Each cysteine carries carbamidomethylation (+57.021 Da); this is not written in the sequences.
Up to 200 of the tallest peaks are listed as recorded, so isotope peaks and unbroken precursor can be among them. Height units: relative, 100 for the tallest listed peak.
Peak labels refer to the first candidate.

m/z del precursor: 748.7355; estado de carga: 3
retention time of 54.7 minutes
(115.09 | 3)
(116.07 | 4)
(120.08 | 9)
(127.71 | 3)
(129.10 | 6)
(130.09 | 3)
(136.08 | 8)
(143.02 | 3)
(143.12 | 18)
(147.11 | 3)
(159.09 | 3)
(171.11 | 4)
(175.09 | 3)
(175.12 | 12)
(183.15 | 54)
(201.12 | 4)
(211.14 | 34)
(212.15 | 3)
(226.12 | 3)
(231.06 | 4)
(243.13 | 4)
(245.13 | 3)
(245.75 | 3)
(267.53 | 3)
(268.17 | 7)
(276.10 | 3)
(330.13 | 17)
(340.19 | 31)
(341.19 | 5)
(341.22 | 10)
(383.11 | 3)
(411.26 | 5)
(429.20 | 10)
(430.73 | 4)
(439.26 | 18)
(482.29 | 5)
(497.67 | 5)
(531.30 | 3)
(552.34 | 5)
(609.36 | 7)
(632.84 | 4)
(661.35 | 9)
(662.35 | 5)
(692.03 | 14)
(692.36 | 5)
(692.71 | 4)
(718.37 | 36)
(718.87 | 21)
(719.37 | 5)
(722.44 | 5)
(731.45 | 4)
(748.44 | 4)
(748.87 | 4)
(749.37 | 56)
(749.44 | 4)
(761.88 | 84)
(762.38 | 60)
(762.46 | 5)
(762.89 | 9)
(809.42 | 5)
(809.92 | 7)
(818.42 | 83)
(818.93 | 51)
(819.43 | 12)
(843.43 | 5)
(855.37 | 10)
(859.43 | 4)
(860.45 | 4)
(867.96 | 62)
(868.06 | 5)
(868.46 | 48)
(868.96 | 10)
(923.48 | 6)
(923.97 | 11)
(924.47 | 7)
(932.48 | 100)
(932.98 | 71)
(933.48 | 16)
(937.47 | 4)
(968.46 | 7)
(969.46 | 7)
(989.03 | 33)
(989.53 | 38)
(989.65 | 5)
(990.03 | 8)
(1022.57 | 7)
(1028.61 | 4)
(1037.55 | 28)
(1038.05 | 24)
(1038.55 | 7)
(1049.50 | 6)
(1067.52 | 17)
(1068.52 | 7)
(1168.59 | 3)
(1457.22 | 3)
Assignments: 175.12 y1 +R, 531.30 y4 +EAR, 860.45 y7 +SLE, 430.73 y7++, 632.84 y10++ +YQI, 661.35 y11++ +G, 718.37 y12++ +N, 761.88 y13++ +S, 818.42 y14++ +I, 867.96 y15++ +V, 932.48 y16++ +E, 989.03 y17++ +L, 1037.55 y18++ +P, 692.03 y18+++, 171.11 b2 +GL, 268.17 b3 +P, 609.36 b6 +LEV, 722.44 b7 +I, 843.43 y7-NH3, 809.42 y14-H2O++, 809.92 y14-NH3++, 923.48 y16-H2O++, 923.97 y16-NH3++, 143.12 a2, 183.15 internal LP-CO, 201.12 internal IS, 211.14 internal LP, 243.13 internal LE, 330.13 internal EEA, 340.19 internal PLE, 439.26 internal PLEV, 552.34 internal PLEVI, 136.08 imm Y, 212.15 internal LP iso1, 341.19 internal PLE iso1, 692.36 y18+++ iso1, 692.71 y18+++ iso2, 718.87 y12++ iso1, 719.37 y12++ iso2, 762.38 y13++ iso1, 762.89 y13++ iso2, 818.93 y14++ iso1, 819.43 y14++ iso2, 868.46 y15++ iso1, 868.96 y15++ iso2, 924.47 y16-NH3++ iso1, 932.98 y16++ iso1, 933.48 y16++ iso2, 989.53 y17++ iso1, 990.03 y17++ iso2, 1038.05 y18++ iso1, 1038.55 y18++ iso2
Candidate: GLPLEVISNGYQISLEEARR, 99%
PTMs: none; Chemical formula: C98H162N28O32; Precursor mass error: -2.8 ppm; Intensity explained: 81%; Cleavages seen: 12 of 19; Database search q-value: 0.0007; Observed mass: 2243.185 Da; Residues the ladder does not order: G1-L2, Y11-I13, S14-E16, E17-R19

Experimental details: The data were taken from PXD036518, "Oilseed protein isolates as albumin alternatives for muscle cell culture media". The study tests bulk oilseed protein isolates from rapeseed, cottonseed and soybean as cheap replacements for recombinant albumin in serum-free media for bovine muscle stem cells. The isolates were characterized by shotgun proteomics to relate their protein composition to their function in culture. Alkaline extraction (pH 12.5), acid precipitation (pH 4.5), resolubilization at pH 7.2, 3 kDa ultrafiltration; DTT/IAA, S-trap trypsin digestion; nanoLC C18 100-min gradient, Orbitrap Exploris 480 DDA. Digestion: trypsin. Instrument: Orbitrap Exploris 480 (fragmentation by HCD).